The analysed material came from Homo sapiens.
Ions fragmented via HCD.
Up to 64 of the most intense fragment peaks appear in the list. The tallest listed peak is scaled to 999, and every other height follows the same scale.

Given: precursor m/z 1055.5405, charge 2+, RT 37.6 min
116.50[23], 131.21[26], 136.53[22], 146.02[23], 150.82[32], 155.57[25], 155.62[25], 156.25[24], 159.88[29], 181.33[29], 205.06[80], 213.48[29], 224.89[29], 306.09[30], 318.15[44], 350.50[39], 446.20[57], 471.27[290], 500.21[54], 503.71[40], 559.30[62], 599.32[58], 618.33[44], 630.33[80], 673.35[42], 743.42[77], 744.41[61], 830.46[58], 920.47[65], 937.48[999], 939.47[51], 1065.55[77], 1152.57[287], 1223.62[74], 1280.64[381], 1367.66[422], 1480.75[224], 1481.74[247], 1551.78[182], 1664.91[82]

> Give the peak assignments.
471.27 -> y4 | 599.32 -> y6 +GA | 937.48 -> y10 | 1065.55 -> y11 +Q | 1152.57 -> y12 +S | 1223.62 -> y13 +A | 1280.64 -> y14 +G | 1367.66 -> y15 +S | 1480.75 -> y16 +L | 1551.78 -> y17 +A | 205.06 -> b2 +GM(+15.99) | 318.15 -> b3 +I | 446.20 -> b4 +Q | 559.30 -> b5 +L | 630.33 -> b6 +A | 743.42 -> b7 +L | 830.46 -> b8 +S | 920.47 -> y10-NH3 | 1481.74 -> y16+i

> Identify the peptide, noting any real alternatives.
GM(+15.99)IQLALSGASQPGPSGAPAQR
Confidence: almost certain, 99%

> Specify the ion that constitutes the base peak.
You are looking at y10 at m/z 937.48, which corresponds to the last 10 residues (PGPSGAPAQR), charge 1+.

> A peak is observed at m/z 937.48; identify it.
m/z 937.48 corresponds to y10, i.e. the last 10 residues (PGPSGAPAQR), charge 1+.

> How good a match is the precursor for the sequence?
m/z (calc) = 1055.5391; error = +1.3 ppm.